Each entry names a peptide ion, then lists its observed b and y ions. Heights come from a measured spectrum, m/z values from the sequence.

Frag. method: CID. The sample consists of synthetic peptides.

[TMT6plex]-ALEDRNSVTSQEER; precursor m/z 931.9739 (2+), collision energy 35
#1 301.207 [9] (b1)
#2 304.162 [18] (y2)
#3 414.291 [11] (b2)
#4 433.204 [2] (y3)
#5 468.225 [1] (y8^2)
#6 543.334 [28] (b3)
#7 557.806 [1] (b8^2)
#8 561.263 [5] (y4)
#9 603.297 [26] (y10^2)
#10 608.330 [2] (b9^2)
#11 648.295 [7] (y5)
#12 651.846 [2] (b10^2)
#13 658.361 [100] (b4)
#14 660.811 [15] (y11^2)
#15 715.875 [8] (b11^2)
#16 725.332 [2] (y12^2)
#17 749.342 [8] (y6)
#18 780.397 [8] (b12^2)
#19 781.874 [3] (y13^2)
#20 814.462 [10] (b5)
#21 844.918 [28] (b13^2)
#22 848.411 [6] (y7)
#23 935.443 [10] (y8)
#24 1015.537 [5] (b7)
#25 1049.486 [31] (y9)
#26 1114.605 [5] (b8)
#27 1205.587 [46] (y10)
#28 1215.653 [4] (b9)
#29 1302.685 [7] (b10)
#30 1320.614 [9] (y11)
#31 1430.744 [4] (b11)
#32 1559.786 [31] (b12)
#33 1688.829 [25] (b13)

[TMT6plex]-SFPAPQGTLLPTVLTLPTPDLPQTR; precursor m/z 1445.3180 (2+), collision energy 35
#1 464.271 [9] (b2)
#2 501.278 [8] (y4)
#3 561.323 [2] (b3)
#4 614.362 [73] (y5)
#5 632.361 [21] (b4)
#6 729.389 [1] (y6)
#7 826.442 [9] (y7)
#8 857.472 [9] (b6)
#9 914.493 [5] (b7)
#10 927.489 [2] (y8)
#11 1015.541 [12] (b8)
#12 1017.086 [4] (y19^2)
#13 1024.542 [75] (y9)
#14 1128.625 [33] (b9)
#15 1129.641 [13] (y21^2)
#16 1137.626 [16] (y10)
#17 1213.686 [12] (y23^2)
#18 1238.674 [23] (y11)
#19 1241.709 [85] (b10)
#20 1287.220 [4] (y24^2)
#21 1351.758 [25] (y12)
#22 1450.826 [1] (y13)
#23 1538.878 [8] (b13)
#24 1551.874 [3] (y14)
#25 1648.927 [100] (y15)
#26 1651.962 [13] (b14)
#27 1753.010 [10] (b15)
#28 1762.011 [20] (y16)
#29 1866.094 [18] (b16)
#30 1875.095 [9] (y17)
#31 1976.143 [3] (y18)

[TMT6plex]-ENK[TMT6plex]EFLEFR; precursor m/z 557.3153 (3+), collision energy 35
#1 175.119 [2] (y1)
#2 322.187 [35] (y2)
#3 359.213 [1] (b1)
#4 415.760 [2] (b3^2)
#5 480.282 [14] (b4^2)
#6 599.345 [1] (y7^2)
#7 610.358 [15] (b6^2)
#8 656.367 [3] (y8^2)
#9 674.879 [100] (b7^2)
#10 711.382 [3] (y5)
#11 748.414 [9] (b8^2)

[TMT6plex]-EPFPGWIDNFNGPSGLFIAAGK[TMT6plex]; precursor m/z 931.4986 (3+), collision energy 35
#1 344.731 [3] (y5^2)
#2 359.213 [19] (b1)
#3 376.276 [58] (y1)
#4 418.266 [2] (y6^2)
#5 433.297 [100] (y2)
#6 456.266 [22] (b2)
#7 474.808 [6] (y7^2)
#8 503.318 [3] (y8^2)
#9 504.334 [84] (y3)
#10 546.834 [2] (y9^2)
#11 575.371 [93] (y4)
#12 595.361 [8] (y10^2)
#13 603.334 [95] (b3)
#14 623.871 [19] (y11^2)
#15 680.893 [10] (y12^2)
#16 688.456 [48] (y5)
#17 700.387 [7] (b4)
#18 754.427 [5] (y13^2)
#19 757.408 [19] (b5)
#20 811.449 [15] (y14^2)
#21 835.524 [63] (y6)
#22 868.962 [14] (y15^2)
#23 943.488 [21] (b6)
#24 948.608 [34] (y7)
#25 1005.629 [22] (y8)
#26 1018.544 [1] (y17^2)
#27 1047.055 [3] (y18^2)
#28 1056.572 [38] (b7)
#29 1092.661 [1] (y9)
#30 1095.581 [15] (y19^2)
#31 1169.115 [3] (y20^2)
#32 1171.599 [49] (b8)
#33 1189.714 [37] (y10)
#34 1217.641 [15] (y21^2)
#35 1246.736 [7] (y11)
#36 1285.641 [43] (b9)
#37 1360.779 [6] (y12)
#38 1432.710 [20] (b10)
#39 1546.753 [23] (b11)
#40 1603.774 [19] (b12)
#41 1787.859 [2] (b14)
#42 1957.965 [5] (b16)

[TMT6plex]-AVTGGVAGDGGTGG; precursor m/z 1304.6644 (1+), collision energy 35
#1 400.276 [4] (b2)
#2 501.323 [6] (b3)
#3 558.345 [6] (b4)
#4 591.237 [1] (y8)
#5 615.366 [18] (b5)
#6 714.435 [27] (b6)
#7 785.472 [23] (b7)
#8 804.348 [1] (y11)
#9 842.493 [8] (b8)
#10 905.396 [2] (y12)
#11 957.520 [100] (b9)
#12 1004.464 [1] (y13)
#13 1014.542 [9] (b10)
#14 1071.563 [12] (b11)
#15 1172.611 [13] (b12)
#16 1229.632 [11] (b13)

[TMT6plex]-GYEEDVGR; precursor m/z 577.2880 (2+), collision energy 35
#1 175.119 [6] (y1)
#2 232.140 [1] (y2)
#3 287.192 [2] (b1)
#4 331.209 [94] (y3)
#5 446.236 [9] (y4)
#6 450.255 [5] (b2)
#7 579.298 [3] (b3)
#8 704.321 [2] (y6)
#9 708.340 [10] (b4)
#10 823.367 [100] (b5)
#11 867.384 [1] (y7)
#12 922.436 [7] (b6)
#13 979.457 [6] (b7)

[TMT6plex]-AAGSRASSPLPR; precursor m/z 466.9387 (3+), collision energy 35
#1 175.119 [14] (y1)
#2 241.658 [12] (y4^2)
#3 272.172 [12] (y2)
#4 285.174 [2] (y5^2)
#5 301.207 [6] (b1)
#6 328.690 [4] (y6^2)
#7 336.703 [49] (b5^2)
#8 364.208 [12] (y7^2)
#9 372.244 [14] (b2)
#10 385.256 [6] (y3)
#11 415.738 [12] (b7^2)
#12 429.266 [20] (b3)
#13 442.259 [16] (y8^2)
#14 459.254 [35] (b8^2)
#15 482.309 [39] (y4)
#16 485.775 [8] (y9^2)
#17 507.780 [20] (b9^2)
#18 514.286 [8] (y10^2)
#19 516.298 [16] (b4)
#20 549.804 [67] (y11^2)
#21 564.322 [100] (b10^2)
#22 569.341 [16] (y5)
#23 612.849 [37] (b11^2)
#24 656.373 [27] (y6)
#25 727.410 [31] (y7)